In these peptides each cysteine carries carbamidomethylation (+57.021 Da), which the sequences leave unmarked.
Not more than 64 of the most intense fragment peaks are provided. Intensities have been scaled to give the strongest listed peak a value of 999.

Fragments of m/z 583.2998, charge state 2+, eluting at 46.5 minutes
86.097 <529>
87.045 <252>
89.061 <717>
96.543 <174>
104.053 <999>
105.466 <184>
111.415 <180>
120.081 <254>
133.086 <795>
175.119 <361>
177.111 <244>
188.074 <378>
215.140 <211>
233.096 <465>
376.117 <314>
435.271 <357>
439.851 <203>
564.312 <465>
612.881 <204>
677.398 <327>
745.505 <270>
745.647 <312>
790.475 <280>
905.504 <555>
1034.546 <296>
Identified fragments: 86.097 (immonium L/I), 104.053 (immonium M), 120.081 (immonium F), 175.119 (y1), 233.096 (a2), 376.117 (b3), 435.271 (y3), 564.312 (y4), 677.398 (y5), 790.475 (y6), 905.504 (y7), 1034.546 (y8)
Peptide call: MEDLLELFR
Assignment confidence: 0.99
Modifications: none
Elemental formula: C52H84N12O16S
Backbone bonds with an ion: 7 of 8
From protein: 40S ribosomal protein S15, putative (BN1205_034990, B9PSN8)
Position in protein: 35-43
Species: Toxoplasma gondii
Residues the ladder does not order: L7-F8

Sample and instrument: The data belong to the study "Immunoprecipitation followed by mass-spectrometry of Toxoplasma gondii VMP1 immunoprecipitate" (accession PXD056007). The biological material was derived from Toxoplasma gondii RH. The sample: strain: RH TIR1; material: tachyzoites grown in human foreskin fibroblasts; genotype: VMP1 auxin-inducible degron, HA-tagged; treatment: no auxin (IAA); time: 48 h post-infection; extract: anti-HA immunoprecipitate. Cleavage enzyme: trypsin. These are HCD spectra acquired on Q Exactive HF.